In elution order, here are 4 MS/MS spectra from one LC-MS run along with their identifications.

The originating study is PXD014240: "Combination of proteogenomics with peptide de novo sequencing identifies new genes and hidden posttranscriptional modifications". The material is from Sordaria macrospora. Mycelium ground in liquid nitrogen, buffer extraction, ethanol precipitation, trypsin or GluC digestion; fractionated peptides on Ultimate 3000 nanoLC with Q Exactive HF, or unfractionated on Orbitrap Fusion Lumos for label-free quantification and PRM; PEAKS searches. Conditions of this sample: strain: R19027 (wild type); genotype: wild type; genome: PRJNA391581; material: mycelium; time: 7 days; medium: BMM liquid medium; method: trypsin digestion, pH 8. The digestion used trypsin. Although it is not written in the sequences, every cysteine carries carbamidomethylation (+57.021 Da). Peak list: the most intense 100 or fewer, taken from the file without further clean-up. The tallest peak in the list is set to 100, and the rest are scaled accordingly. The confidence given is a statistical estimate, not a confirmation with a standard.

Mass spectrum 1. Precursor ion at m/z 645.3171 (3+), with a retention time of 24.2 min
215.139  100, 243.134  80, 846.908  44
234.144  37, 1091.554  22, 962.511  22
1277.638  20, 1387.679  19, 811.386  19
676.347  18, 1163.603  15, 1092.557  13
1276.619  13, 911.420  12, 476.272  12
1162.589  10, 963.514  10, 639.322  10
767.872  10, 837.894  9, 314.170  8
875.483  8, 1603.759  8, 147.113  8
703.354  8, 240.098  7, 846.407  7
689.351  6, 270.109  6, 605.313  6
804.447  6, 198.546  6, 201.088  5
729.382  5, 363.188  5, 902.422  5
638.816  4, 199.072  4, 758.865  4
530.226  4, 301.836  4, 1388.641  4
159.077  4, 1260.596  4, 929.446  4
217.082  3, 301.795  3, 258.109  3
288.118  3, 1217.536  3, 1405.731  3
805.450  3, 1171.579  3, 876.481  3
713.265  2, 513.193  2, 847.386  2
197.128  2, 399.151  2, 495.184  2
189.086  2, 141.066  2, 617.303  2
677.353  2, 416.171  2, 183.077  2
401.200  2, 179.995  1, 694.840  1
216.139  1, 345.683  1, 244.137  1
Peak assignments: 147.113 y1 +K, 234.144 y2 +S, 363.188 y3 +E, 476.272 y4 +L, 605.313 y5 +E, 676.347 y6 +A, 804.447 y7 +K, 875.483 y8 +A, 962.511 y9 +S, 1091.554 y10 +E, 1162.589 y11 +A, 1276.619 y12 +N, 638.816 y12++, 846.407 y16++, 243.134 b2 +LE, 314.170 b3 +A, 401.200 b4 +S, 1387.679 y13-NH3, 758.865 y14-NH3++, 1603.759 y15-NH3, 837.894 y16-NH3++, 902.422 y17-NH3++, 215.139 a2, 639.322 precursor-H2O+++, 141.066 internal-AS-H2O, 159.077 internal-AS, 183.077 internal-EA-H2O, 189.086 internal-SE-CO, 199.072 internal-SE-H2O, 201.088 internal-EA, 217.082 internal-SE, 240.098 internal-EQ-H2O, 258.109 internal-EQ, 270.109 internal-EAS-H2O, 288.118 internal-EAS, 244.137 b2 isotope, 677.353 y6 isotope, 805.450 y7 isotope, 876.481 y8 isotope, 963.514 y9 isotope, 1092.557 y10 isotope
Possible identities: {"LEASEQNAESAKAELESK": "99%"}
Mods: none
Calculated mass: 1932.9276 Da
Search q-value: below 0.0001
Source protein: Uncharacterized protein (SMACR_03465, A0A8S8ZXP4)
Protein positions: 532-549

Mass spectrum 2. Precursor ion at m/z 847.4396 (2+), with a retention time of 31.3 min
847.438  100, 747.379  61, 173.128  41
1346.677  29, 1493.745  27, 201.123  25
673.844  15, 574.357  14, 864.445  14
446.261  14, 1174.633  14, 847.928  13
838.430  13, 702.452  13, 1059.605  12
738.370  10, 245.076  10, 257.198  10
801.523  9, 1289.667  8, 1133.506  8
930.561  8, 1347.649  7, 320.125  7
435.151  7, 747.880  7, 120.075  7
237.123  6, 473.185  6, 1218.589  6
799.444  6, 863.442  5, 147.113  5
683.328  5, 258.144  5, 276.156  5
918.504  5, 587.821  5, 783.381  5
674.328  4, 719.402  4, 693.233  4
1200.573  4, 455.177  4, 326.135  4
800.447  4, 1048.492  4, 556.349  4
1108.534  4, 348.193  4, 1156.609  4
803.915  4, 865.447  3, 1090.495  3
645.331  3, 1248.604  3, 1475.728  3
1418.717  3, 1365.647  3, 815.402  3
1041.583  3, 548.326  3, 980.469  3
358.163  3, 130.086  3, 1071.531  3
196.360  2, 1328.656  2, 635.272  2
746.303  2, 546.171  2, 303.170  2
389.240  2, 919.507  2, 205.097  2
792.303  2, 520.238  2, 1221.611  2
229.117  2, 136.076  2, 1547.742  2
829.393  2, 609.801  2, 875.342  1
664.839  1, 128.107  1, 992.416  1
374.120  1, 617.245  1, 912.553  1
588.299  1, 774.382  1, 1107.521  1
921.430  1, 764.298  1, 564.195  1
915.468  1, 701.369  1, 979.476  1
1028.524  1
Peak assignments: 147.113 y1 +K, 276.156 y2 +E, 389.240 y3 +L, 446.261 y4 +G, 574.357 y5 +K, 702.452 y6 +K, 801.523 y7 +V, 930.561 y8 +E, 1059.605 y9 +E, 1174.633 y10 +D, 587.821 y10++, 1289.667 y11 +D, 645.331 y11++, 1346.677 y12 +G, 673.844 y12++, 1493.745 y13 +F, 747.379 y13++, 803.915 y14++ +I, 201.123 b2 +SI, 348.193 b3 +F, 520.238 b5 +GD, 635.272 b6 +D, 992.416 b9 +EEV, 1248.604 b11 +KK, 1418.717 b13 +GL, 1547.742 b14 +E, 774.382 b14++, 130.086 y1-NH3, 258.144 y2-H2O, 556.349 y5-H2O, 912.553 y8-H2O, 1041.583 y9-H2O, 1156.609 y10-H2O, 1328.656 y12-H2O, 664.839 y12-H2O++, 1475.728 y13-H2O, 738.370 y13-H2O++, 746.303 b7-H2O, 875.342 b8-H2O, 173.128 a2, 838.430 precursor-H2O++, 847.438 precursor++, 205.097 internal-FG, 229.117 internal-EV, 245.076 internal-DE, 257.198 internal-KK, 320.125 internal-FGD, 358.163 internal-EEV, 374.120 internal-DEE, 435.151 internal-FGDD, 473.185 internal-DEEV, 747.880 y13++ isotope
Possible identities: {"SIFGDDEEVKKGLEK": "99%"}
Mods: none
Calculated mass: 1692.8570 Da
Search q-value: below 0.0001
Source protein: Leukotriene A-4 hydrolase homolog (SMACR_09169, A0A8S9A0X3)
Protein positions: 760-774

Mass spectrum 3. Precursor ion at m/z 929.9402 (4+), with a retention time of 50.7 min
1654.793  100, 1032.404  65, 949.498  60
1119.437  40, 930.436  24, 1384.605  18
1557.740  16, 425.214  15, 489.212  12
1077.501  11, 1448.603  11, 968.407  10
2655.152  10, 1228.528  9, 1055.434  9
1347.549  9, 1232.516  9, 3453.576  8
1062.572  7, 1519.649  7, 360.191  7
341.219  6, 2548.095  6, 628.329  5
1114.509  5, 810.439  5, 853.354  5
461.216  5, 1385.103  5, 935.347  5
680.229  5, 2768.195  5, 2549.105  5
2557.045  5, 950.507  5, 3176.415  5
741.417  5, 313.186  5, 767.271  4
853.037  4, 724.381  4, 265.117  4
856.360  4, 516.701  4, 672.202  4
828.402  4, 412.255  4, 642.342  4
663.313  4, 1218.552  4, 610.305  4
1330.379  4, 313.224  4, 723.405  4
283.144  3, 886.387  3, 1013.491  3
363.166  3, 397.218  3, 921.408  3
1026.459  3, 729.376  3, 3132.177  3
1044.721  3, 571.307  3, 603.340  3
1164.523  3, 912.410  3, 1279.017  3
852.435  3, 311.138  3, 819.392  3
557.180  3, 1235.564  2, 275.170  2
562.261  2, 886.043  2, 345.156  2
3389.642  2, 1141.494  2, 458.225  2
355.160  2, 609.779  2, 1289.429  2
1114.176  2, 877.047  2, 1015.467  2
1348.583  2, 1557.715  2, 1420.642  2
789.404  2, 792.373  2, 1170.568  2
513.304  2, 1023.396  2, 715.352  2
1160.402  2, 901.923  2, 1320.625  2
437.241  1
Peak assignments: 724.381 y6, 852.435 y7 +Q, 949.498 y8 +P, 1062.572 y9 +L, 715.352 y19+++, 2548.095 y22 +PCM(ox), 3176.415 y28, 265.117 b2 +YT, 2655.152 b23, 2768.195 b24 +L, 1384.605 b24++, 360.191 b3-H2O, 950.507 y8 isotope, 1385.103 b24++ isotope, 2549.105 y22 isotope
Possible identities: {"YTIYSIKDGQPCM(ox)DHDRSEGEGVLPQEYTALK": "90%"}
Mods: oxidation on M13
Calculated mass: 3715.7134 Da
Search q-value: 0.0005
Source protein: leucine--tRNA ligase (SMACR_08166, A0A8S8ZKG9)
Protein positions: 274-305

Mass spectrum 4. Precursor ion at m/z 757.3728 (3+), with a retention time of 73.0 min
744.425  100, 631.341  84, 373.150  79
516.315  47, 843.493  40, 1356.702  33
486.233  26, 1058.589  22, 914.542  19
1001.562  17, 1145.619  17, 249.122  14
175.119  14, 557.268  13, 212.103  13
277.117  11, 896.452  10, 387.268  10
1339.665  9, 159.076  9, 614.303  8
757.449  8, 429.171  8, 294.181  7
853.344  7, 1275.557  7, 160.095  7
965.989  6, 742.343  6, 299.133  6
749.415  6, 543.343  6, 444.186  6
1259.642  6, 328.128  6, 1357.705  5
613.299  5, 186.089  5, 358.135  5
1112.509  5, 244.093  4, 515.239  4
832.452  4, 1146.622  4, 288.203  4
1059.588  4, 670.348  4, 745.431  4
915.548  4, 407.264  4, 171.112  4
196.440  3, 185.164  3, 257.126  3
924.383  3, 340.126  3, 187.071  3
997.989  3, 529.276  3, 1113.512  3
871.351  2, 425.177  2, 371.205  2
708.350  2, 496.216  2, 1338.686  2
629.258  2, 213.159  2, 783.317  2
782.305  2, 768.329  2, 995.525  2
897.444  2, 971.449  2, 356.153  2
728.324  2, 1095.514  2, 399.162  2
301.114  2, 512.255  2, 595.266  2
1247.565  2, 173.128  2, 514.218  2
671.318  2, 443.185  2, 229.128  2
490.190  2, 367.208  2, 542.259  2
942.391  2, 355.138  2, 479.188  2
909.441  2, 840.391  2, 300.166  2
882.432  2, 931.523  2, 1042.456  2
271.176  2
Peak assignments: 294.181 y2 +FK, 407.264 y3 +L, 749.415 y6 +ENV, 896.452 y7 +M(ox), 995.525 y8 +V, 277.117 b2 +FE, 708.350 b5 +FQR, 1112.509 b9, 1275.557 b10 +Y, 832.452 y7-CH4SO, 931.523 y8-CH4SO, 614.303 y10-H2O++, 249.122 a2, 1113.512 b9 isotope
Possible identities: {"FEFQRPYGSYVM(ox)ENVLFK": "90%"}
Mods: oxidation on M12
Calculated mass: 2269.0878 Da
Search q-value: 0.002
Source protein: 2-methylcitrate dehydratase (SMACR_01359, A0A8S8ZW27)
Protein positions: 340-357